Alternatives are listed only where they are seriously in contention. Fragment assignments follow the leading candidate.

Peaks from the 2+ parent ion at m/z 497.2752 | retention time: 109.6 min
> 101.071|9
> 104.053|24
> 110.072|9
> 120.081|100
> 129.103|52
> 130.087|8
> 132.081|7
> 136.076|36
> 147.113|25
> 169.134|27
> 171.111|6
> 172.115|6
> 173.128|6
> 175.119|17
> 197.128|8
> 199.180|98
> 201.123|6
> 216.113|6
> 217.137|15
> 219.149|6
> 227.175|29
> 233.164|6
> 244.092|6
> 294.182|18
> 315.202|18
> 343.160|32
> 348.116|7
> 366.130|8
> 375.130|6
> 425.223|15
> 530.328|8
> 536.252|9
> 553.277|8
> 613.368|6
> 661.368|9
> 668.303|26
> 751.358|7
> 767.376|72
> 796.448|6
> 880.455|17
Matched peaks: y1 = 147.113, y2 = 294.182, y3 = 425.223, y4 = 553.277, y5 = 668.303, y6 = 767.376, y7 = 880.455, b2 = 227.175, y1-H2O = 129.103, y1-NH3 = 130.087, y4-NH3 = 536.252, a2 = 199.180, int(DQ) = 244.092, int(VDQ) = 343.160, int(DQM) = 375.130, imm Q = 101.071, imm M = 104.053, imm F = 120.081
Best match: LLVDQMFK
Certainty: 99%
Formula: C46H76N10O12S | Precursor error: -0.6 ppm | Cleavages seen: 7 of 7 | Protein match: Follistatin-related protein 5 (FSTL5, Q8N475) | Residues: 178-185 | Observed mass: 992.536 Da

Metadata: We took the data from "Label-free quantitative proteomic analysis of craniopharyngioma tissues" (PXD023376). The origin of the sample is Homo sapiens. The protein sample was treated with trypsin for digestion. Fragment spectra were generated by HCD and measured on Q Exactive Plus.